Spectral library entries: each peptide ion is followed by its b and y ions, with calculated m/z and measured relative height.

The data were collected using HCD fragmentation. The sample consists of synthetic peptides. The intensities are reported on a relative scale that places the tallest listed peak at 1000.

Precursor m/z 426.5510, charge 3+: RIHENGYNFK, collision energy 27
984.465 : 150 [b8+]
871.394 : 190 [y7+]
870.422 : 100 [b7+]
742.352 : 430 [y6+]
707.358 : 110 [b6+]
650.337 : 40 [b5+]
628.309 : 540 [y5+]
571.287 : 120 [y4+]
536.294 : 140 [b4+]
504.730 : 70 [y8++]
492.736 : 710 [b8++]
435.714 : 210 [b7++]
408.224 : 180 [y3+]
407.251 : 1000 [b3+]
371.680 : 20 [y6++]
354.183 : 330 [b6++]
325.672 : 410 [b5++]
314.658 : 20 [y5++]
294.181 : 210 [y2+]
286.147 : 20 [y4++]
270.192 : 210 [b2+]
268.651 : 460 [b4++]
204.129 : 450 [b3++]
147.113 : 330 [y1+]

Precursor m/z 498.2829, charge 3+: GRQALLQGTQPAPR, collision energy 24
1053.580 : 40 [b10+]
925.521 : 50 [b9+]
854.448 : 90 [y8+]
824.474 : 70 [b8+]
767.452 : 160 [b7+]
726.389 : 280 [y7+]
669.368 : 60 [y6+]
639.394 : 270 [b6+]
568.320 : 170 [y5+]
526.310 : 280 [b5+]
484.270 : 20 [y9++]
463.264 : 90 [b9++]
440.262 : 1000 [y4+]
427.728 : 50 [y8++]
413.226 : 60 [b4+]
412.741 : 40 [b8++]
384.230 : 70 [b7++]
343.209 : 20 [y3+]
335.188 : 10 [y6++]
320.200 : 70 [b6++]
272.172 : 50 [y2+]
263.658 : 30 [b5++]
220.634 : 120 [y4++]
207.116 : 20 [b4++]

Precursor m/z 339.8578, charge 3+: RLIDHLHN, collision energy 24
748.446 : 800 [b6+]
635.362 : 290 [b5+]
520.263 : 160 [y4+]
498.303 : 1000 [b4+]
443.256 : 270 [b7++]
383.277 : 230 [b3+]
383.204 : 370 [y3+]
318.185 : 330 [b5++]
318.148 : 80 [y5++]
270.192 : 490 [b2+]
270.120 : 310 [y2+]
260.635 : 370 [y4++]
133.061 : 770 [y1+]

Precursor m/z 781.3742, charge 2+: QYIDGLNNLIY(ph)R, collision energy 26
1433.682 : 60 [y11+]
1270.619 : 560 [y10+]
1157.535 : 1000 [y9+]
1042.508 : 780 [y8+]
985.487 : 160 [y7+]
872.403 : 750 [y6+]
758.360 : 300 [y5+]
717.345 : 60 [y11++]
644.317 : 170 [y4+]
635.813 : 170 [y10++]
579.271 : 200 [y9++]
531.233 : 390 [y3+]
520.240 : 60 [b4+]
418.149 : 560 [y2+]
405.213 : 300 [b3+]
292.129 : 400 [b2+]
175.119 : 160 [y1+]

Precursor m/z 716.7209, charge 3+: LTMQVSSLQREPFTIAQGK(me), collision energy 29
1273.657 : 10 [b11+]
1018.036 : 200 [y18++]
1004.541 : 10 [y9+]
967.512 : 650 [y17++]
901.992 : 580 [y16++]
875.499 : 100 [y8+]
837.962 : 830 [y15++]
788.428 : 1000 [y14++]
778.446 : 30 [y7+]
744.912 : 180 [y13++]
701.396 : 70 [y12++]
644.854 : 70 [y11++]
637.332 : 20 [b11++]
631.377 : 50 [y6+]
580.825 : 50 [y10++]
573.307 : 30 [b5+]
530.330 : 20 [y5+]
474.238 : 70 [b4+]
438.253 : 30 [y8++]
417.246 : 50 [y4+]
346.208 : 20 [y3+]
218.150 : 30 [y2+]
215.139 : 180 [b2+]

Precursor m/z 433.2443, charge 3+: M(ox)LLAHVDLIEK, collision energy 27
924.515 : 90 [y8+]
909.486 : 120 [b8+]
853.478 : 90 [y7+]
796.402 : 50 [b7+]
716.419 : 470 [y6+]
617.350 : 660 [y5+]
582.307 : 80 [b5+]
575.845 : 320 [y10++]
519.303 : 1000 [y9++]
502.324 : 210 [y4+]
462.761 : 760 [y8++]
455.247 : 40 [b8++]
445.248 : 100 [b4+]
427.243 : 640 [y7++]
398.705 : 60 [b7++]
389.239 : 140 [y3+]
374.211 : 80 [b3+]
358.713 : 70 [y6++]
341.191 : 30 [b6++]
291.657 : 70 [b5++]
276.155 : 230 [y2+]
261.127 : 110 [b2+]
147.113 : 390 [y1+]

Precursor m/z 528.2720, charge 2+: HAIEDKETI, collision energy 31
918.478 : 150 [y8+]
847.441 : 280 [y7+]
823.394 : 160 [b7+]
734.357 : 80 [y6+]
694.352 : 190 [b6+]
605.314 : 50 [y5+]
566.257 : 350 [b5+]
490.287 : 60 [y4+]
462.725 : 490 [b8++]
451.230 : 170 [b4+]
412.201 : 330 [b7++]
322.187 : 190 [b3+]
233.150 : 410 [y2+]
226.119 : 40 [b4++]
209.103 : 1000 [b2+]
132.102 : 160 [y1+]

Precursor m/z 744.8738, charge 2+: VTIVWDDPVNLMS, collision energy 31
1252.657 : 612 [b11+]
1139.573 : 775 [b10+]
1025.530 : 551 [b9+]
926.462 : 408 [b8+]
829.409 : 1000 [b7+]
714.382 : 224 [b6+]
660.339 : 224 [y6+]
599.355 : 326 [b5+]
413.276 : 877 [b4+]
314.207 : 673 [b3+]
237.090 : 939 [y2+]
201.123 : 490 [b2+]
106.050 : 61 [y1+]

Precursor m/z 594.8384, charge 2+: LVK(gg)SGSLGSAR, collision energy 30
1075.585 : 20 [y10+]
976.517 : 530 [y9+]
799.467 : 20 [b7+]
734.379 : 1000 [y8+]
686.383 : 10 [b6+]
647.347 : 360 [y7+]
590.326 : 60 [y6+]
542.330 : 30 [b4+]
538.296 : 260 [y10++]
503.294 : 50 [y5+]
488.762 : 840 [y9++]
455.298 : 260 [b3+]
390.210 : 110 [y4+]
333.188 : 20 [y3+]
246.156 : 10 [y2+]
213.160 : 120 [b2+]
175.119 : 30 [y1+]

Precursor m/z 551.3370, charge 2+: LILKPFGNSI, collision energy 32
988.583 : 90 [y9+]
970.572 : 150 [b9+]
883.540 : 140 [b8+]
875.499 : 870 [y8+]
769.497 : 70 [b7+]
762.414 : 350 [y7+]
634.320 : 1000 [y6+]
565.407 : 30 [b5+]
537.267 : 30 [y5+]
340.259 : 70 [b3+]
227.175 : 670 [b2+]
219.134 : 360 [y2+]
132.102 : 340 [y1+]